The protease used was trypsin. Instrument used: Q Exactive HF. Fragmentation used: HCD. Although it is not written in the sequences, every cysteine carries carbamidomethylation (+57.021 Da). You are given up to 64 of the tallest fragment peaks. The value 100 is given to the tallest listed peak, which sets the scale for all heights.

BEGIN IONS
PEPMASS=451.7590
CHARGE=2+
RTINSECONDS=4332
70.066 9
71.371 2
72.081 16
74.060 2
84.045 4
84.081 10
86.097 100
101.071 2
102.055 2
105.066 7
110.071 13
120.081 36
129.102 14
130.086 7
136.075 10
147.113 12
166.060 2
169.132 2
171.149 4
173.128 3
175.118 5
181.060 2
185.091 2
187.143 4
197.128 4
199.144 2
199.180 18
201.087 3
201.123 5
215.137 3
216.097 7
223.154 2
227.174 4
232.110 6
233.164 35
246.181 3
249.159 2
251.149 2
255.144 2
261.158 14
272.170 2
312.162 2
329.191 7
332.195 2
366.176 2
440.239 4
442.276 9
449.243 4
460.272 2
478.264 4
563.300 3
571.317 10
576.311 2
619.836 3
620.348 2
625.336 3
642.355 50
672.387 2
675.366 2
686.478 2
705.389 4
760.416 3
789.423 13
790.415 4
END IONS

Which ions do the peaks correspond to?
175.12 y1 +R, 272.17 y2 +P, 329.19 y3 +G, 442.28 y4 +L, 571.32 y5 +E, 642.36 y6 +A, 789.42 y7 +F, 261.16 b2 +LF, 332.20 b3 +A, 255.14 y2-NH3, 312.16 y3-NH3, 233.16 a2, 201.09 int. AE, 70.07 imm. P, 84.05 imm. E-H2O, 86.10 imm. L/I, 102.06 imm. E, 120.08 imm. F

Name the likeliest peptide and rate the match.
LFAELGPR [0.99]

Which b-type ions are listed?
b2 and b3.